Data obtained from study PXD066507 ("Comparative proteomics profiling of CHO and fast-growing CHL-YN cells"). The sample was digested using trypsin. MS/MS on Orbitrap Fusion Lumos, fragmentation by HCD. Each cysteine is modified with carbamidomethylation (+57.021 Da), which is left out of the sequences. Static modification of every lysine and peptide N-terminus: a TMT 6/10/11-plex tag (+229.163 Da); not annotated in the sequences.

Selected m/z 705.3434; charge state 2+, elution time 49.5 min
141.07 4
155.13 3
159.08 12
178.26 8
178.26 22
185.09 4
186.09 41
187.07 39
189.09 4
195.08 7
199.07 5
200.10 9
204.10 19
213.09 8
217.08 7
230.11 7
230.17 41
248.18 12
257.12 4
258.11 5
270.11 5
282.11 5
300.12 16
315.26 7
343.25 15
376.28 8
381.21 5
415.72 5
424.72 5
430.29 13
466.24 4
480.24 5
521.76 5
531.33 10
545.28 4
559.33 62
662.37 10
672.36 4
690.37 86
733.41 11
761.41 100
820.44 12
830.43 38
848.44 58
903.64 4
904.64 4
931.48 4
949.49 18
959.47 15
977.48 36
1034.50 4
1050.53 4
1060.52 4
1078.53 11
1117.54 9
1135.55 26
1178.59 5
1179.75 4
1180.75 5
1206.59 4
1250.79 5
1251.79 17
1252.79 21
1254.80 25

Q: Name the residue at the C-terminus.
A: Glycine (G)

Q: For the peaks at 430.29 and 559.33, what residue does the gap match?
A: The gap is 129.04, which matches glutamate (E), residue mass 129.04.

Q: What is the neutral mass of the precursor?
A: By the relation M = (m/z − 1.00728) × 2, M is 1408.672 Da.

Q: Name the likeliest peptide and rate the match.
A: LSEMASETGAQG
Reliability: 99%

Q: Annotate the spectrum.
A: 141.07 int. AS-18, 159.08 int. AS, 186.09 y(2)-18, 187.07 y(2)-17, 189.09 int. SE-28, 199.07 int. SE-18, 200.10 int. AQ, 204.10 y(2), 217.08 int. SE, 230.11 int. TGA, 230.17 cleaved tag, 257.12 y(3)-18, 258.11 y(3)-17, 315.26 a(1), 343.25 b(1), 430.29 b(2), 531.33 a(3), 559.33 b(3), 662.37 a(4), 672.36 b(4)-18, 690.37 b(4), 733.41 a(5), 761.41 b(5), 820.44 a(6), 830.43 b(6)-18, 848.44 b(6), 949.49 a(7), 959.47 b(7)-18, 977.48 b(7), 1050.53 a(8), 1060.52 b(8)-18, 1078.53 b(8), 1117.54 b(9)-18, 1135.55 b(9), 1178.59 a(10), 1206.59 b(10)

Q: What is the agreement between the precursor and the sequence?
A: Calc. m/z 705.3426, error +1.1 ppm.

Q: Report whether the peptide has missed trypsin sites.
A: No.

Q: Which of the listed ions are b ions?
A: b1, b2, b3, b4, b5, b6, b7, b8, b9 and b10.

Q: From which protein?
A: [F-actin]-monooxygenase MICAL1 (Mical1, A0A9J7JDS3), residues 1043 to 1054 (not unique: other genes encoding it, 1).